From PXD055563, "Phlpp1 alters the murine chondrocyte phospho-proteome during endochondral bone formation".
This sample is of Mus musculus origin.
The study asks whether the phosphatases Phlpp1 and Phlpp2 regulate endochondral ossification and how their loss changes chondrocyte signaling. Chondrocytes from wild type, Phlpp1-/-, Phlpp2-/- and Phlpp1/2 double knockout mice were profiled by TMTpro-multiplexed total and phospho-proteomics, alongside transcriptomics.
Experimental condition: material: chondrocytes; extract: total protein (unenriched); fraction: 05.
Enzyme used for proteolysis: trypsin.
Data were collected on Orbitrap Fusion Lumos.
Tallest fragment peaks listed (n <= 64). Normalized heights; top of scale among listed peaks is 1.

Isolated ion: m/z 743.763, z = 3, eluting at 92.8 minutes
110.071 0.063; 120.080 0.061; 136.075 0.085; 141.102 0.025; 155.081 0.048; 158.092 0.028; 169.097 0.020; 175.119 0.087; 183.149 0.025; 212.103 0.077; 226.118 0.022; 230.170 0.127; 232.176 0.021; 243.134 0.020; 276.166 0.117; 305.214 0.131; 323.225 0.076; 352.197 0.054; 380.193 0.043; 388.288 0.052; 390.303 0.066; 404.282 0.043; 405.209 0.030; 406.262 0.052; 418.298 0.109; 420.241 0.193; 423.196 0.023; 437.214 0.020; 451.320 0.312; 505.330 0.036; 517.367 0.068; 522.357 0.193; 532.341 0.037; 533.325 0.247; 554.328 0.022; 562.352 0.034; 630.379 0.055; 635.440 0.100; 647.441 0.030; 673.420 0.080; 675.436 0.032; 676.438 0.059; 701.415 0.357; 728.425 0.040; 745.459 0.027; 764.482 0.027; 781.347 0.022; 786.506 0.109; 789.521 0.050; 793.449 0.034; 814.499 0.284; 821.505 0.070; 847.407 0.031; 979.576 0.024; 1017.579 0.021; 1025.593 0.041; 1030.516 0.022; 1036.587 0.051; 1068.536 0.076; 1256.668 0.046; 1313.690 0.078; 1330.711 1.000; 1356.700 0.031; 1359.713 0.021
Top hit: [+304.2071]-DLPALPGGPAGGTGELAK[+304.2071] [0.99]
Mods: a TMTpro tag on the N-terminus and a TMTpro tag on K18; Formula: C87[13C]14H167N21[15N]4O30; Calculated mass: 2228.2662 Da; Matched intensity: 45%; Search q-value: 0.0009; Observed mass: 2228.267 Da; Stretches of unproven order: P6-G8, P9-A10, G12-T13
Annotation: 451.32 (y1), 522.36 (y2), 635.44 (y3), 764.48 (y4), 821.51 (y5), 979.58 (y7), 1036.59 (y8), 420.24 (b1), 533.33 (b2), 630.38 (b3), 701.42 (b4), 814.50 (b5), 1025.59 (b8), 505.33 (a2), 673.42 (a4), 786.51 (a5), 212.10 (internal-PGG), 226.12 (internal-GPA), 380.19 (internal-PGGPA), 437.21 (internal-PGGPAG), 305.21 (tag ion)